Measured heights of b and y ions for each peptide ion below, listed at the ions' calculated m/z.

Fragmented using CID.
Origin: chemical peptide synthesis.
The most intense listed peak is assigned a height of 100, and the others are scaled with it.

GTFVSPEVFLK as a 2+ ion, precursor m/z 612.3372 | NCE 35
260.197	5% (y2+)
306.145	10% (b3+)
318.192	1% (y5++)
405.213	29% (b4+)
407.265	17% (y3+)
410.234	1% (y7++)
459.768	1% (y8++)
492.245	23% (b5+)
506.334	3% (y4+)
533.303	47% (y9++)
583.826	13% (y10++)
589.298	2% (b6+)
635.376	1% (y5+)
718.341	3% (b7+)
732.429	54% (y6+)
817.409	11% (b8+)
819.461	100% (y7+)
918.529	27% (y8+)
964.477	8% (b9+)
1065.598	4% (y9+)
1077.562	7% (b10+)
1166.646	1% (y10+)

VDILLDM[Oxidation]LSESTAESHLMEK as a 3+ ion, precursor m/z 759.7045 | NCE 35
215.103	1% (b2+)
276.155	1% (y2+)
328.187	4% (b3+)
329.173	1% (y5++)
372.689	1% (y6++)
407.196	2% (y3+)
441.271	10% (b4+)
523.253	2% (y9++)
554.355	8% (b5+)
631.290	10% (y11++)
657.339	4% (y5+)
669.382	11% (b6+)
674.806	7% (y12++)
731.348	38% (y13++)
744.371	15% (y6+)
804.866	8% (y14++)
816.417	5% (b7+)
862.379	66% (y15++)
873.413	5% (y7+)
918.921	100% (y16++)
929.501	2% (b8+)
944.451	6% (y8+)
975.463	56% (y17++)
1001.479	6% (b18++)
1032.005	32% (y18++)
1066.000	3% (b19++)
1132.530	1% (y10+)
1145.576	1% (b10+)
1261.573	1% (y11+)
1333.656	1% (b12+)

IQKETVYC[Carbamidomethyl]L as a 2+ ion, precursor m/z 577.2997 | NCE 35
242.150	31% (b2+)
292.133	56% (y2+)
300.671	1% (b5++)
350.205	4% (b6++)
370.245	5% (b3+)
431.737	3% (b7++)
455.196	89% (y3+)
499.287	12% (b4+)
511.752	49% (b8++)
520.758	24% (y8++)
554.264	28% (y4+)
600.335	15% (b5+)
655.312	9% (y5+)
699.404	80% (b6+)
784.355	13% (y6+)
862.467	60% (b7+)
912.450	100% (y7+)
1022.498	7% (b8+)
1040.508	8% (y8+)

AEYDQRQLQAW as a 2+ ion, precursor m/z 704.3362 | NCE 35
201.087	1% (b2+)
205.097	4% (y1+)
276.134	20% (y2+)
364.150	2% (b3+)
382.172	1% (b6++)
401.222	1% (y6++)
404.193	8% (y3+)
446.201	1% (b7++)
465.251	1% (y7++)
479.177	4% (b4+)
502.743	7% (b8++)
517.277	5% (y4+)
522.765	1% (y8++)
566.773	29% (b9++)
602.291	100% (b10++)
604.296	20% (y9++)
607.236	3% (b5+)
645.336	4% (y5+)
763.337	6% (b6+)
801.437	6% (y6+)
891.396	9% (b7+)
929.495	6% (y7+)
1004.480	37% (b8+)
1044.522	5% (y8+)
1132.538	49% (b9+)
1203.575	12% (b10+)
1207.585	1% (y9+)
1336.628	1% (y10+)